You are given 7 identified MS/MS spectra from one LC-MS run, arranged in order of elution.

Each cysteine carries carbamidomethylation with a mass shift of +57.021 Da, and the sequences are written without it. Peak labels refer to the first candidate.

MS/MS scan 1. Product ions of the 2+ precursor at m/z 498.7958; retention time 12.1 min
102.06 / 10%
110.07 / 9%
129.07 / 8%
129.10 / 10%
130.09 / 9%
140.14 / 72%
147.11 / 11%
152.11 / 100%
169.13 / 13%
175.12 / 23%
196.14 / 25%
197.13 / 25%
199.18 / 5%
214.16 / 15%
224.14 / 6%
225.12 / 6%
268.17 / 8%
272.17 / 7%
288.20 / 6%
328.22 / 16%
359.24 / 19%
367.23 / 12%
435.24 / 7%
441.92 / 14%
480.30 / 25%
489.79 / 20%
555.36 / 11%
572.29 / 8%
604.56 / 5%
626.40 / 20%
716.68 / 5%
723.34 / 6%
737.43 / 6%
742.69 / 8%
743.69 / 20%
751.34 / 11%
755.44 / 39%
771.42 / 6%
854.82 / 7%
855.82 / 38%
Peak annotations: y1 +R at 175.12 | y2 +L at 288.20 | y3 +A at 359.24 | y4 +K(cr) at 555.36 | y5 +A at 626.40 | y6 +E at 755.44 | y6-18 at 737.43 | b2-18 at 224.14 | b2-17 at 225.12 | a2 at 214.16 | prec-18^2 at 489.79 | immonium E at 102.06
Hits:
1. QIEAK(cr)ALR | near certain

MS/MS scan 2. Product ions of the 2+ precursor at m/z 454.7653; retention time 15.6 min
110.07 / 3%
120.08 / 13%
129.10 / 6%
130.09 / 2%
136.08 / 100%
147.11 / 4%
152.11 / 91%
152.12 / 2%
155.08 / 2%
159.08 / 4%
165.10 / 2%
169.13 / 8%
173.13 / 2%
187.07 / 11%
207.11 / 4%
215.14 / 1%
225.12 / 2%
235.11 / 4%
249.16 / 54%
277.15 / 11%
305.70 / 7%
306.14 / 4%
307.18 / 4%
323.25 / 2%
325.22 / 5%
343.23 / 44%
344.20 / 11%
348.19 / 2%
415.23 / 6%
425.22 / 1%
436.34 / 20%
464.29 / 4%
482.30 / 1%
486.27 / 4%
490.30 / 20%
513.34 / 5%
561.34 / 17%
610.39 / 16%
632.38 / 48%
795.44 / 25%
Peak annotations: y1 +K at 147.11 | y2 +K(cr) at 343.23 | y3 +F at 490.30 | y4 +A at 561.34 | y5 +A at 632.38 | y6 +Y at 795.44 | b2 +IY at 277.15 | b3 +A at 348.19 | y1-18 at 129.10 | y1-17 at 130.09 | y2-18 at 325.22 | a2 at 249.16 | YA-28 internal at 207.11 | YA internal at 235.11 | YAA internal at 306.14 | FK(cr) internal at 344.20 | AFK(cr) internal at 415.23 | AAFK(cr) internal at 486.27 | immonium F at 120.08 | immonium Y at 136.08
Hits:
1. IYAAFK(cr)K | near certain

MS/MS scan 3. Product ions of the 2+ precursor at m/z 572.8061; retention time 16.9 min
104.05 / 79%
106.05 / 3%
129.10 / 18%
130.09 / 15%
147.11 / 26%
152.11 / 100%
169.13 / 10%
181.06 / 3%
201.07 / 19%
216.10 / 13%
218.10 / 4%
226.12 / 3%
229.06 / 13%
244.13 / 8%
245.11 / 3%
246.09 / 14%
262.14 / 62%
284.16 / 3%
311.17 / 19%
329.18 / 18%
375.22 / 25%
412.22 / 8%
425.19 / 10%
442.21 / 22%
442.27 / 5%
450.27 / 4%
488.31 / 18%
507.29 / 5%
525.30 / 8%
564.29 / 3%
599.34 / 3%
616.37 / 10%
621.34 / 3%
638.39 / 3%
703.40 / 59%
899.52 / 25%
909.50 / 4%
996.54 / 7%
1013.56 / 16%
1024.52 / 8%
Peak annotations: y1 +K at 147.11 | y2 +D at 262.14 | y3 +I at 375.22 | y4 +L at 488.31 | y5 +Q at 616.37 | y6 +S at 703.40 | y7 +K(cr) at 899.52 | y7^2 at 450.27 | y8 +N at 1013.56 | y8^2 at 507.29 | b2 +MN at 246.09 | b3 +K(cr) at 442.21 | y1-18 at 129.10 | y1-17 at 130.09 | y2-18 at 244.13 | y2-17 at 245.11 | y5-17 at 599.34 | y8-17 at 996.54 | b2-17 at 229.06 | b3-17 at 425.19 | a2 at 218.10 | prec-17^2 at 564.29 | SQ internal at 216.10 | K(cr)S internal at 284.16 | NK(cr) internal at 311.17 | SQL internal at 329.18 | K(cr)SQ internal at 412.22 | SQLI internal at 442.27 | K(cr)SQL internal at 525.30 | immonium M at 104.05
Hits:
1. MNK(cr)SQLIDK | near certain

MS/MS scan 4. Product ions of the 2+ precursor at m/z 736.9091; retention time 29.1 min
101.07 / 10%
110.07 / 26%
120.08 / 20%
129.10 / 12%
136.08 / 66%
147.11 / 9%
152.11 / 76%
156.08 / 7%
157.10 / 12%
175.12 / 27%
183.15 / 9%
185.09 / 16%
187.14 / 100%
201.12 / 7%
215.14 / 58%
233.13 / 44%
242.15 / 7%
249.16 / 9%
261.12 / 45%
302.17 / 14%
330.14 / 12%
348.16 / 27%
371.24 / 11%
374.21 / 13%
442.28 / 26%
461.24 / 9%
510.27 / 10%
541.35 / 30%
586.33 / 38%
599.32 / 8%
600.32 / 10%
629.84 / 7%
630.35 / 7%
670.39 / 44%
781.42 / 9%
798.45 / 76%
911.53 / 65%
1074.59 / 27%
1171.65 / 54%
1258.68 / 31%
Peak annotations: y1 +R at 175.12 | y2 +K(cr) at 371.24 | y3 +A at 442.28 | y4 +V at 541.35 | y5 +E at 670.39 | y6 +Q at 798.45 | y7 +L at 911.53 | y8 +Y at 1074.59 | y9 +P at 1171.65 | y9^2 at 586.33 | y10 +S at 1258.68 | y10^2 at 629.84 | b2 +TL at 215.14 | b3 +S at 302.17 | y6-17 at 781.42 | a2 at 187.14 | SP-28 internal at 157.10 | SP internal at 185.09 | LS internal at 201.12 | PY-28 internal at 233.13 | LQ internal at 242.15 | PY internal at 261.12 | SPY-18 internal at 330.14 | SPY internal at 348.16 | PYL internal at 374.21 | LSPY internal at 461.24 | immonium Q at 101.07 | immonium Y at 136.08
Hits:
1. TLSPYLQEVAK(cr)R | near certain

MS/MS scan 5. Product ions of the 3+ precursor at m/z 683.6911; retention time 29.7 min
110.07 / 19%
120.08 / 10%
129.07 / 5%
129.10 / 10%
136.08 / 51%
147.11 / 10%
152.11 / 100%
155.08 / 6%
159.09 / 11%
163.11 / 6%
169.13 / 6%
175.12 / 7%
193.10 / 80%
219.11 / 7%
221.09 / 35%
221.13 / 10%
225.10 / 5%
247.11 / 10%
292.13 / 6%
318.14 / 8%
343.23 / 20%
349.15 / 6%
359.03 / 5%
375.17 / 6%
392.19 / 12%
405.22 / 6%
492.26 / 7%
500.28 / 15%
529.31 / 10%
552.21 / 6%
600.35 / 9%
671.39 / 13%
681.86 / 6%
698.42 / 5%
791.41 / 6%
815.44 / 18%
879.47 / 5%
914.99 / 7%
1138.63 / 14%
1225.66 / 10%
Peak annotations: y1 +K at 147.11 | y2 +K(cr) at 343.23 | y3 +W at 529.31 | y4 +A at 600.35 | y5 +A at 671.39 | y9 at 1138.63 | y10 +S at 1225.66 | y11^2 +H at 681.86 | y14^2 +PGI at 815.44 | y16^2 +GA at 879.47 | y17^2 +A at 914.99 | b2 +GY at 221.09 | b3 +A at 292.13 | b4 +G at 349.15 | y1-18 at 129.10 | a2 at 193.10 | AG internal at 129.07 | PG internal at 155.08 | HS internal at 225.10 | PGIH internal at 405.22 | PGIHS internal at 492.26 | immonium H at 110.07 | immonium Y at 136.08 | immonium W at 159.09
Hits:
1. GYAGAPGIHSPEQIAAWK(cr)K | near certain

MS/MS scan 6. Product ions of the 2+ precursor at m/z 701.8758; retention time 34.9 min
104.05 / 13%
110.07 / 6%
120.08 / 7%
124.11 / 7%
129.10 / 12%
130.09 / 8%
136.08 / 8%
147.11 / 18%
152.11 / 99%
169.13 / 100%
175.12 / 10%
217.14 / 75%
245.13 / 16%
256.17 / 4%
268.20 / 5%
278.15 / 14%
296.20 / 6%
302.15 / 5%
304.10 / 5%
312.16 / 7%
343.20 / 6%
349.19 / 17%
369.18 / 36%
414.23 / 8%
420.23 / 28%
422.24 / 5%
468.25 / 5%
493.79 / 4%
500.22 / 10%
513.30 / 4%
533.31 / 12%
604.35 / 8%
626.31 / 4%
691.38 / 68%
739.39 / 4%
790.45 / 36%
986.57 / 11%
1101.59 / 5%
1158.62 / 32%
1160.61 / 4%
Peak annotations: y1 +K at 147.11 | y2 +M at 278.15 | y3 +A at 349.19 | y4 +A at 420.23 | y5 +I at 533.31 | y6 +A at 604.35 | y7 +S at 691.38 | y8 +V at 790.45 | y9 +K(cr) at 986.57 | y9^2 at 493.79 | y10 +D at 1101.59 | y11 +G at 1158.62 | b2 +LM at 245.13 | b3 +G at 302.15 | y1-18 at 129.10 | y1-17 at 130.09 | a2 at 217.14 | AIA internal at 256.17 | K(cr)V-28 internal at 268.20 | K(cr)V internal at 296.20 | MGD internal at 304.10 | DK(cr) internal at 312.16 | SAIA internal at 343.20 | GDK(cr) internal at 369.18 | GDK(cr)V internal at 468.25 | MGDK(cr) internal at 500.22 | immonium M at 104.05
Hits:
1. LMGDK(cr)VSAIAAMK | near certain

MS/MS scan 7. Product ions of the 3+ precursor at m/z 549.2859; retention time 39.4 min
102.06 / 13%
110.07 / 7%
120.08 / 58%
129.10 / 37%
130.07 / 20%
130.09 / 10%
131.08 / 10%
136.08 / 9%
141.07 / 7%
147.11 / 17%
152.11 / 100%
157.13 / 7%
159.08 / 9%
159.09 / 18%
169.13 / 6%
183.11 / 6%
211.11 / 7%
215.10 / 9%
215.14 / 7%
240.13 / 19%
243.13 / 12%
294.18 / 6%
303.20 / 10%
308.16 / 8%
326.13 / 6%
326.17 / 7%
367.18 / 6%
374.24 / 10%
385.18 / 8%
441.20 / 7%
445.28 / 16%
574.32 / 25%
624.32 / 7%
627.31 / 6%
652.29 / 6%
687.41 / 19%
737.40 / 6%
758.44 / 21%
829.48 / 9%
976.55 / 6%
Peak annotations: y1 +K at 147.11 | y3 +GV at 303.20 | y3^2 at 152.11 | y4 +A at 374.24 | y5 +A at 445.28 | y6 +E at 574.32 | y7 +L at 687.41 | y8 +A at 758.44 | y9 +A at 829.48 | y10 +F at 976.55 | b2 +GT at 159.08 | y1-18 at 129.10 | y1-17 at 130.09 | b2-18 at 141.07 | b6-18 at 652.29 | a2 at 131.08 | LE-28 internal at 215.14 | LE internal at 243.13 | EK(cr)-18 internal at 308.16 | EK(cr) internal at 326.17 | DEK(cr) internal at 441.20 | immonium E at 102.06 | immonium F at 120.08
Hits:
1. GTADEK(cr)FAALEAAGVK | near certain

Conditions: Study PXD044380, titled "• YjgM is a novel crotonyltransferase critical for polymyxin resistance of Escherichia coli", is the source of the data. Species sampled: Escherichia coli. Whole-cell protein digested with trypsin; crotonyl-lysine peptides enriched with anti-crotonyl resin; nanoLC on a 15 cm C18 column with a 40 min gradient; NSI Q Exactive Plus MS/MS. Sample conditions: material: whole-cell protein; genotype: wild type; extract: crotonyl-lysine peptide enrichment. Protease used: trypsin. How were the ions fragmented? By HCD.